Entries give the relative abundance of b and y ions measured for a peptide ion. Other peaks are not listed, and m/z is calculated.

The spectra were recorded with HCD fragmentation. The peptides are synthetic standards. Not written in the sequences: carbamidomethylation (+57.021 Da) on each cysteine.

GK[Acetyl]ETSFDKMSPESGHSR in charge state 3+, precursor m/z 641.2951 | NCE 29
<pre>
175.119 100 = y1+
228.134 1000 = b2+
262.151 40 = y2+
357.177 270 = b3+
385.183 450 = y7++
428.699 40 = y8++
456.231 50 = y4+
543.263 350 = y5+
558.267 190 = y10++
577.263 30 = b10++
615.780 50 = y11++
672.306 140 = y6+
689.314 150 = y12++
732.830 410 = y13++
769.359 860 = y7+
783.354 510 = y14++
830.867 40 = b15++
847.876 910 = y15++
856.391 490 = y8+
987.431 350 = y9+
1066.487 50 = b9+
1115.526 60 = y10+
1153.519 50 = b10+
</pre>

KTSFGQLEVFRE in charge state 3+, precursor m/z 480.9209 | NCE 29
<pre>
148.060 40 = y1+
226.119 20 = y3++
230.150 30 = b2+
261.140 30 = b5++
275.653 70 = y4++
304.162 110 = y2+
317.182 30 = b3+
325.169 70 = b6++
381.711 20 = b7++
396.716 40 = y6++
446.232 40 = b8++
451.230 600 = y3+
464.250 100 = b4+
521.272 160 = b5+
550.298 1000 = y4+
649.330 620 = b6+
679.341 850 = y5+
762.414 210 = b7+
792.425 240 = y6+
891.457 100 = b8+
</pre>

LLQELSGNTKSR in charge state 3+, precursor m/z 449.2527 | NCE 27
<pre>
175.119 48 = y1+
227.175 428 = b2+
262.151 167 = y2+
303.172 24 = y5++
331.683 167 = y6++
355.234 71 = b3+
375.199 571 = y7++
390.246 71 = y3+
431.741 476 = y8++
484.277 24 = b4+
491.294 95 = y4+
496.262 643 = y9++
560.291 1000 = y10++
605.337 48 = y5+
616.833 571 = y11++
662.358 262 = y6+
749.390 548 = y7+
862.474 381 = y8+
991.517 119 = y9+
</pre>

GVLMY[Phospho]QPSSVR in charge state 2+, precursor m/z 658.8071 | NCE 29
<pre>
157.097 140 = b2+
175.119 70 = y1+
270.181 410 = b3+
274.187 30 = y2+
361.219 60 = y3+
401.222 30 = b4+
448.251 40 = y4+
524.220 380 = y8++
545.304 730 = y5+
580.762 550 = y9++
644.251 40 = b5+
673.363 350 = y6+
772.310 20 = b6+
916.392 1000 = y7+
1047.433 720 = y8+
1160.517 190 = y9+
</pre>

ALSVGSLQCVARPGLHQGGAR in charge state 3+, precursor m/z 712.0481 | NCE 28
<pre>
175.119 10 = y1+
185.128 140 = b2+
272.160 130 = b3+
524.792 30 = y10++
560.310 40 = y11++
609.844 30 = y12++
625.316 10 = y6+
689.860 120 = y13++
753.889 190 = y14++
810.431 130 = y15++
853.947 210 = y16++
882.458 1000 = y17++
892.475 50 = y9+
931.992 180 = y18++
975.508 630 = y19++
</pre>

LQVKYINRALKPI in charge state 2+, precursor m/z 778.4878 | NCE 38
<pre>
229.155 1000 = y2+
242.150 800 = b2+
341.218 80 = b3+
357.250 50 = y3+
469.313 40 = b4+
543.825 20 = b9++
600.367 20 = b10++
608.382 40 = y10++
632.377 70 = b5+
664.414 50 = b11++
697.472 40 = y6+
712.940 50 = b12++
811.515 100 = y7+
859.504 280 = b7+
924.599 160 = y8+
1015.605 30 = b8+
1087.662 500 = y9+
1199.726 80 = b10+
1215.757 310 = y10+
1314.826 200 = y11+
1327.821 250 = b11+
</pre>

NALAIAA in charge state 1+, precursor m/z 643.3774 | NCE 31
<pre>
161.092 70 = y2+
186.087 260 = b2+
274.176 30 = y3+
299.171 870 = b3+
370.208 1000 = b4+
483.293 110 = b5+
554.330 50 = b6+
</pre>

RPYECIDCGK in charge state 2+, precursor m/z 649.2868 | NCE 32
<pre>
147.113 220 = y1+
204.134 440 = y2+
254.161 80 = b2+
353.652 30 = b5++
364.165 920 = y3+
410.195 20 = b6++
417.224 40 = b3+
467.708 50 = b7++
479.192 200 = y4+
546.267 140 = b4+
571.236 50 = y9++
706.298 200 = b5+
752.307 60 = y6+
819.382 170 = b6+
881.349 30 = y7+
934.409 1000 = b7+
1044.412 30 = y8+
1094.439 170 = b8+
1141.465 110 = y9+
1151.461 190 = b9+
</pre>

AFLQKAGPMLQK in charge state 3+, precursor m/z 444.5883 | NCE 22
<pre>
147.113 10 = y1+
219.113 180 = b2+
308.678 30 = y5++
332.197 20 = b3+
372.707 10 = y7++
388.255 10 = y3+
436.755 70 = y8++
500.784 130 = y9++
557.326 1000 = y10++
616.349 30 = y5+
630.860 120 = y11++
673.370 40 = y6+
716.409 10 = b7+
744.407 70 = y7+
872.502 60 = y8+
</pre>